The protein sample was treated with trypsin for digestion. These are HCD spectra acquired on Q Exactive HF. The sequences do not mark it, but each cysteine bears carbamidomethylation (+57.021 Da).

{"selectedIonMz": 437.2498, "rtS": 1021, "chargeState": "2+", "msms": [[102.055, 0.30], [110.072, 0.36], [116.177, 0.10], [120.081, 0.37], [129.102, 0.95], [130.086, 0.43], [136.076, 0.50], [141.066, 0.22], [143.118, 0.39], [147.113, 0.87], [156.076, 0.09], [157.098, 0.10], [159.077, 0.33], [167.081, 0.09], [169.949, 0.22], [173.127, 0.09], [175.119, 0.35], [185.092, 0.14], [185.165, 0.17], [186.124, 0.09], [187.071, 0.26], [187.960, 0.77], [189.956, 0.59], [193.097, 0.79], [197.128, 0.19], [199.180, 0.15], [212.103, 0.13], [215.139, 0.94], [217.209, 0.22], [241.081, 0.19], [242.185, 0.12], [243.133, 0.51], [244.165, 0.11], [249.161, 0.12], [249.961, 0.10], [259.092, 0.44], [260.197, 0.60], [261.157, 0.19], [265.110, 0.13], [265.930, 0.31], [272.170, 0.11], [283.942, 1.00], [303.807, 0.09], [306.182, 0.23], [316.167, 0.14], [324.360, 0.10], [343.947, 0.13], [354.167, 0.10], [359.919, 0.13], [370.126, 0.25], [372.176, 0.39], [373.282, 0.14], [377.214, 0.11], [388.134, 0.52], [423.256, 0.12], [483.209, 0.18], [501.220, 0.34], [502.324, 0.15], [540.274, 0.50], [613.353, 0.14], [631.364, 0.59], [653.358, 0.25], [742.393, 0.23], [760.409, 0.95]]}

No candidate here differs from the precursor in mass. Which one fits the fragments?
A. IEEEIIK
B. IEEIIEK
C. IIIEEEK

Chosen: A (IEEEIIK). Matching the b and y ions to the spectrum gives 9 for A, 6 for B and 2 for C.

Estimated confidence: high
Identified fragments:
147.113 → y1
260.197 → y2
373.282 → y3
502.324 → y4
631.364 → y5
760.409 → y6
243.133 → b2
372.176 → b3
501.220 → b4
129.102 → y1-H2O
130.086 → y1-NH3
242.185 → y2-H2O
613.353 → y5-H2O
742.393 → y6-H2O
354.167 → b3-H2O
483.209 → b4-H2O
215.139 → a2
370.126 → internal EEE-H2O
388.134 → internal EEE
102.055 → imm. E